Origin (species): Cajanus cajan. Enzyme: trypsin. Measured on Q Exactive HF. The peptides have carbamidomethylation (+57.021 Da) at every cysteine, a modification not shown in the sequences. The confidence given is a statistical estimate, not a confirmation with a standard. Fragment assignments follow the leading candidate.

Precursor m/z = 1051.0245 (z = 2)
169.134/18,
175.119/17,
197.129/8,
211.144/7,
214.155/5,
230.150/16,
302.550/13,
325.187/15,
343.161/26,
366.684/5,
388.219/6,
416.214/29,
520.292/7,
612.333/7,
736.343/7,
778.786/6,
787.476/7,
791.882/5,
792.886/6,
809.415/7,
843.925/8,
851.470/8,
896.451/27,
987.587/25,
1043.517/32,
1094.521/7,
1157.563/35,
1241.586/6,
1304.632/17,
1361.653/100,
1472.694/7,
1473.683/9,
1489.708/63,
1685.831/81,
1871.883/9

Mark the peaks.
175.119 = y_1 | 520.292 = y_4 | 809.415 = y_7 | 896.451 = y_8 | 1043.517 = y_9 | 1157.563 = y_10 | 1304.632 = y_11 | 1361.653 = y_12 | 1489.708 = y_13 | 1685.831 = y_15 | 1871.883 = y_17 | 230.150 = b_2 | 416.214 = b_4 | 612.333 = b_6 | 1472.694 = y_13-NH3 | 388.219 = a_4 | 169.134 = int(PV-CO) | 197.129 = int(PV) | 325.187 = int(PVQ)

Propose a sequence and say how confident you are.
1) TKGEPVQGFNFSTSTMLTR	confident

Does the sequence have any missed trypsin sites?
Yes, 1; the enzyme did not cut after K2.

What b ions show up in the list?
b2, b4 and b6.

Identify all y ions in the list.
y1, y4, y7, y8, y9, y10, y11, y12, y13, y15 and y17.